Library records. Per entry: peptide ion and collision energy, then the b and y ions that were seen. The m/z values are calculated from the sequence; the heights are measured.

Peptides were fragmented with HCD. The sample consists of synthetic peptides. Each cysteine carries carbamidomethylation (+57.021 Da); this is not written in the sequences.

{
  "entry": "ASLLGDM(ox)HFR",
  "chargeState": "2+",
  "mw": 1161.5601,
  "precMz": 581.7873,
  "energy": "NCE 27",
  "mz": [778.33,446.21,502.75,891.41,272.16,546.27,389.67,721.31,606.28,322.19,159.08,175.12,385.24,1004.50,459.25,841.39,557.29,988.46],
  "I": [100,49,40,40,38,23,13,12,11,10,8,8,7,7,6,3,2,2],
  "label": ["y6","y7++","y8++","y7","b3","y9++","y6++","y5","y4","y2","b2","y1","b4","y8","y3","b8","b6","b9"]
}

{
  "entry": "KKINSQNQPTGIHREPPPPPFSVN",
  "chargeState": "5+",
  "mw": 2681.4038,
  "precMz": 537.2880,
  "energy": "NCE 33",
  "mz": [133.06,610.33,642.68,471.26,675.03,129.10,232.13,577.98,407.23,707.38,257.20,866.47,1012.05,370.28,598.82,655.36,813.46,914.99,941.52,963.52,350.21,519.79,534.97,563.28,570.31,699.41,739.73],
  "I": [100,59,34,20,17,13,6,6,5,5,3,3,3,2,2,2,2,2,2,2,1,1,1,1,1,1,1],
  "label": ["y1","b16+++","b17+++","b8++","b18+++","b2++","y2","b15+++","b7++","b19+++","b2","b15++","b18++","b3","b11++","b12++","b7","b16++","b8","b17++","b6++","b9++","b14+++","y5","b10++","b6","b20+++"]
}

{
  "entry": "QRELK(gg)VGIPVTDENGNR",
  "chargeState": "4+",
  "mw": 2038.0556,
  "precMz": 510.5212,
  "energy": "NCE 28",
  "mz": [519.81,805.34,460.23,704.30,589.27,346.18,617.87,1038.61,568.33,527.29,403.18,501.24,379.22,434.75,385.22,414.21,463.26,725.90,769.43,868.50,904.41,175.12,412.25,352.65,668.39,925.52,285.17,295.14,230.62],
  "I": [100,99,83,82,59,47,40,37,29,21,19,17,13,12,10,10,9,9,9,8,7,6,6,5,5,5,4,4,3],
  "label": ["b8++","y7","y4","y6","y5","y3","b10++","b8","b9++","b4","y7++","y9++","b9+++","b6++","b5++","b3","b7++","b12++","b5","b6","y8","y1","b10+++","y6++","b11++","b7","b2","y5++","y4++"]
}

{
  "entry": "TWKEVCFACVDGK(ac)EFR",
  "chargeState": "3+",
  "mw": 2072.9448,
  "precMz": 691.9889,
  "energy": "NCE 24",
  "mz": [793.38,1052.48,892.45,678.36,1022.48,526.75,893.92,591.76,1123.52,511.74,1182.51,804.37,288.13,446.73,476.22,644.34,715.81,951.44,451.23,322.19,621.34,698.80,175.12,397.20,402.69,562.26,986.96,545.27],
  "I": [100,53,51,36,27,21,20,18,15,14,14,13,12,10,10,10,10,10,9,8,7,7,6,6,6,3,3,2],
  "label": ["y6","y8","y7","y5","b8","y8++","y14++","b9++","y9","b8++","b9","b6","b2","y7++","b7++","b5","y11++","b7","y3","y2","y4","b11++","y1","y6++","b6++","y9++","y15++","b4"]
}

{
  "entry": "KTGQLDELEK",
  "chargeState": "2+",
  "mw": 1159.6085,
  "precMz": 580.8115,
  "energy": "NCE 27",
  "mz": [1032.52,931.47,1014.51,147.11,518.28,643.34,885.47,230.15,276.16,389.24,633.31,746.39,772.38],
  "I": [100,69,46,31,23,23,23,15,15,15,15,15,15],
  "label": ["y9","y8","b9","y1","y4","b6","b8","b2","y2","y3","y5","y6","b7"]
}

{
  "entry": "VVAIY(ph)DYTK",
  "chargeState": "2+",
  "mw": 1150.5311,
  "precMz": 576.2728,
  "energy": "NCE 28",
  "mz": [953.40,199.14,769.28,882.36,477.20,270.18,1052.47,411.22,441.69,526.74,526.25,147.11,248.16],
  "I": [100,28,23,19,10,8,7,4,4,3,2,1,1],
  "label": ["y7","b2","y5","y6","y7++","b3","y8","y3","y6++","y8++","y4","y1","y2"]
}

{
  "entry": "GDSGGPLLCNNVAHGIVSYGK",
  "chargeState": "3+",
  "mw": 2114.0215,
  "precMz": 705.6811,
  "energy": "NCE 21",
  "mz": [709.85,871.46,766.39,899.97,928.48,697.35,374.13,971.99,584.27,629.83,822.93,173.06,260.09,317.11,723.40,931.50,430.73,572.81,860.46,147.11,204.13,454.23,466.25,553.30,725.33,781.87,831.41,857.38],
  "I": [100,83,54,31,25,24,21,16,13,11,10,9,8,5,4,4,3,3,3,2,2,2,2,2,1,1,1,1],
  "label": ["y13++","y16++","y14++","y17++","y18++","b8","b5","y19++","b7","y12++","y15++","b2","b3","b4","y7","y9","y8++","y11++","y8","y1","y2","y4","y9++","y5","b15++","b16++","b17++","b9"]
}

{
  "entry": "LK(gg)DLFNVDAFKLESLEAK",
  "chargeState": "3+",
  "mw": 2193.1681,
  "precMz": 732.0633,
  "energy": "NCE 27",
  "mz": [732.39,919.98,218.15,356.23,789.44,147.11,568.32,676.35,805.92,862.47,471.26,547.31,675.37,731.41,845.45,917.53,1041.05,1064.60,1250.66,459.27,584.34,625.83,989.02,1059.55,1130.58,1135.64],
  "I": [100,13,6,4,4,3,3,3,3,3,2,2,2,2,2,2,2,2,2,1,1,1,1,1,1,1],
  "label": ["y13++","y16++","y2","b2","y7","y1","y10++","y6","y14++","y15++","b3","y5","y12++","b5","b6","y8","y17++","y9","y11","y8++","b4","y11++","b16++","b8","b9","y10"]
}

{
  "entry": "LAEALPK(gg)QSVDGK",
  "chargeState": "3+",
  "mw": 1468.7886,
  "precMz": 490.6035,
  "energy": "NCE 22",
  "mz": [486.76,643.34,678.86,185.13,543.30,972.51,385.21,578.82,319.16,505.26,498.29,633.32,314.17,204.13,418.23,147.11,438.23,875.46,419.25,595.34,1085.59],
  "I": [100,49,34,32,21,19,15,13,12,12,11,11,10,8,3,2,2,2,1,1,1],
  "label": ["y8++","y11++","y12++","b2","y9++","y8","b4","y10++","y3","y5","b5","y6","b3","y2","y4","y1","y7++","y7","b7++","b6","y9"]
}

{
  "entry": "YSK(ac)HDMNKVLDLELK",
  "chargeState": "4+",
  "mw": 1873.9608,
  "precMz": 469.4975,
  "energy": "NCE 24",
  "mz": [571.31,730.43,542.30,260.20,617.35,659.36,502.32,687.33,727.89,147.11,601.84,808.39,523.74,573.27,743.87,829.50,279.64,382.52,458.56,337.15,420.21,539.26,251.10,496.25,389.24,365.72,485.59,536.32,479.30],
  "I": [100,27,26,21,19,12,11,11,11,8,8,8,7,7,7,7,6,6,6,5,5,5,4,4,3,2,2,2,1],
  "label": ["y14+++","y6","y13+++","y2","y5","y11++","y4","b11++","y12++","y1","y10++","b13++","b8++","b9++","b12++","y7","b4++","b9+++","b11+++","b5++","b10+++","b13+++","b2","b12+++","y3","y6++","y12+++","y9++","y8++"]
}

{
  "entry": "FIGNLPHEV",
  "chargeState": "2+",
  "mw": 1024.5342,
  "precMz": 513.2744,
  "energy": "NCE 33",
  "mz": [481.24,765.39,384.19,261.16,594.32,878.47,708.37,318.18,432.22],
  "I": [100,71,22,14,10,9,4,2,2],
  "label": ["y4","y7","y3","b2","y5","y8","y6","b3","b4"]
}

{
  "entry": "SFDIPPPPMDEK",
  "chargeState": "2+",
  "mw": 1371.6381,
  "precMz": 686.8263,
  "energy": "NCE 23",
  "mz": [910.43,350.13,455.72,463.22,813.38,235.11,716.33,560.27,1138.54,512.26,276.16,1023.52],
  "I": [100,60,30,16,9,5,4,3,3,2,1,1],
  "label": ["y8","b3","y8++","b4","y7","b2","y6","b5","y10","y9++","y2","y9"]
}